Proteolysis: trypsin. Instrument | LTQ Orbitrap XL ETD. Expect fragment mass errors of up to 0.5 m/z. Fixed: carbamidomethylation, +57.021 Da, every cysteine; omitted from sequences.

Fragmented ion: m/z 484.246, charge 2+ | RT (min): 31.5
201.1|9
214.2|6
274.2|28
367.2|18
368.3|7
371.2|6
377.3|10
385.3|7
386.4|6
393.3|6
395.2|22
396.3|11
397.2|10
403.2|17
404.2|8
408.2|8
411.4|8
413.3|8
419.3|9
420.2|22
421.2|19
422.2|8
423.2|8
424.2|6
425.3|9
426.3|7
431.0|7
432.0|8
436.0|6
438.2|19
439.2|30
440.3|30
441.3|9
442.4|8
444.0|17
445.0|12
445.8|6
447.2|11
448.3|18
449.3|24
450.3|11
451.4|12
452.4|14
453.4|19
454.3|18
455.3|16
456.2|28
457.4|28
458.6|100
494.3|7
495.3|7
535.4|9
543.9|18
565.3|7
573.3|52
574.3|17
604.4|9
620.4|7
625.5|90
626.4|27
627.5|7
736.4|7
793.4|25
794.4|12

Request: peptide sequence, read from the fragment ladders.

Charge 2+ and m/z 484.246 put the neutral mass of the precursor at 966.477 Da.

y series, C-terminal end first, starting from the mass of water plus a proton (19.018):
y2 274.2: +255.2 = maybe R + V; order not shown
y3 403.2: +129.0 = E
y5 573.3: +170.1 = maybe A + V, or G + L/I; order not shown
y6 736.4: +163.1 = Y
y7 793.4: +57.0 = G
How far from the last y ion to MH+? 174.1 = a gap consistent with S + S

Reading from the N-terminal end, the b series starts at a proton (1.007):
b(n) 395.2: +394.2 = a stretch that the mass alone does not identify
b(n) 494.3: +99.1 = V
b(n) 565.3: +71.0 = A
Step from the final b ion to the whole peptide (MH+ - H2O): 384.2 = a stretch that the mass alone does not identify

These singly charged ions give only part of the sequence: [gap 174.1]GYVAE[gap 255.2].

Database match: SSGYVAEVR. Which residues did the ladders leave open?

174.1: SS, 174.064 by calculation
255.2: VR, 255.170 by calculation
Whole peptide: calculated 966.477 Da, measured 966.477.

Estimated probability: 99%
Peaks accounted for:
b3-H2O: 214.2
y2: 274.2
b4: 395.2
y3: 403.2
y4-H2O: 456.2
b5: 494.3
b6: 565.3
y5: 573.3
y5 iso1: 574.3
y6: 736.4
y7: 793.4
y7 iso1: 794.4